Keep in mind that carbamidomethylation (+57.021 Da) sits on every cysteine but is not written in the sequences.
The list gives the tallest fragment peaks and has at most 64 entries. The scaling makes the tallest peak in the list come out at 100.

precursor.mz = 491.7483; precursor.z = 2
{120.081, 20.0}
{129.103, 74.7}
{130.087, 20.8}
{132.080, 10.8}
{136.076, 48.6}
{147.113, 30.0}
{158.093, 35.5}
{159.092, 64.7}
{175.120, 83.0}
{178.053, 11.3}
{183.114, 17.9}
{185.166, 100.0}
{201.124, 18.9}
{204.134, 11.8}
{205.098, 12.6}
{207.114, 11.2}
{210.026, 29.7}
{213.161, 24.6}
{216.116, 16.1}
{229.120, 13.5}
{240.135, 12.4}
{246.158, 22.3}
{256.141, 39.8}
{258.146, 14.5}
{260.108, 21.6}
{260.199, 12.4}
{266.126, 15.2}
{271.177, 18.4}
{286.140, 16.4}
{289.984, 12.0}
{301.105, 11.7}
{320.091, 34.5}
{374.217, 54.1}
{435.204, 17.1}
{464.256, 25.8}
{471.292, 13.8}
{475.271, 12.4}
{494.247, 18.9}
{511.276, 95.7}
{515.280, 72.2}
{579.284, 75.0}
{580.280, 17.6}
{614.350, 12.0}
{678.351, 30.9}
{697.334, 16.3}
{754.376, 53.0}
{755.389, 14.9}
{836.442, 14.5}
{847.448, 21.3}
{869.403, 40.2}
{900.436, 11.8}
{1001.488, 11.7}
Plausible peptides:
1) IDGWHQAR (prob. 0.99)
Modified residues: none
Formula: C43H63N15O12
Precursor error: +4.1 ppm
Intensity explained: 39%
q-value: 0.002
Precursor neutral mass: 981.482 Da
Peak assignments: 511.28 -> y(4), 175.12 -> y(1), 159.09 -> immonium W, 374.22 -> y(3), 754.38 -> y(6), 869.40 -> y(7), 256.14 -> y(4)^2+, 158.09 -> y(1)-NH3, 246.16 -> y(2), 201.12 -> a(2), 494.25 -> y(4)-NH3, 435.20 -> y(7)^2+, 286.14 -> b(3), 258.15 -> a(3), 229.12 -> b(2)

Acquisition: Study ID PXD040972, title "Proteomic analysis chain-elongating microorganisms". Conditions of this sample: organism: Clostridium kluyveri-dominated enrichment culture; material: cell pellet; medium: mineral medium. Enzyme: trypsin. How were the spectra acquired? On Q Exactive, using HCD.